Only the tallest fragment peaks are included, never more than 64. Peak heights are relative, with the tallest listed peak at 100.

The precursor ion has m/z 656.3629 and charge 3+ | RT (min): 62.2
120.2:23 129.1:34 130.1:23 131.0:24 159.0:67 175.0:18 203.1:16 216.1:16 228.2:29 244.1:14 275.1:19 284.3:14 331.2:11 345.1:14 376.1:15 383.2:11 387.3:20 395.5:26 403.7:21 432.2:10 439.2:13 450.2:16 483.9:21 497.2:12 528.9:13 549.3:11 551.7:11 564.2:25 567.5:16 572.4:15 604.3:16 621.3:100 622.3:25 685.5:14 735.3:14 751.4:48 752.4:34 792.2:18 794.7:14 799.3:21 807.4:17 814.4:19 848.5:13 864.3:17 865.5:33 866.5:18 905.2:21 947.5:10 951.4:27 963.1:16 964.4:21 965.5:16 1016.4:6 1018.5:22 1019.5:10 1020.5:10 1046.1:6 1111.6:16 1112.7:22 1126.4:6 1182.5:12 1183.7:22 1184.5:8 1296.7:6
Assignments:
y3 383.2
y7 751.4
y7(2+) 376.1
y8 865.5
y9 964.4
y10 1111.6
y11 1182.5
y18(2+) 905.2
b2 159.0
b12(2+) 551.7
y1-H2O 129.1
y9-NH3 947.5
y19-H2O(3+) 621.3
b5-H2O 439.2
b6-NH3 497.2
b14-NH3 1296.7
a2 131.0
a3 244.1
y17(2+) or y8-NH3 848.5
imm(F) 120.2
y8+i 866.5
y9+i 965.5
Candidate: SAINAGGTLAFVNPGLTVHK
Chance of being right: 0.99
Close rivals: n/a
From protein: Uncharacterized protein LOC100158394 isoform X1 (gatad2a.S, A0A8J0U284); Protein positions: 571-590; Stretches of unproven order: S1-A2, I3-L9, P14-T17, V18-K20

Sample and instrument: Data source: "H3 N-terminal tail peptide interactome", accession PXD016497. Derived from Xenopus laevis. The sample: material: egg extract; extract: biotinylated H3.3 N-terminal tail peptide pull-down, streptavidin beads. Digestion of the proteins employed trypsin. Fragmentation: HCD; instrument: Orbitrap Fusion. Fragment tolerance: 0.5 m/z.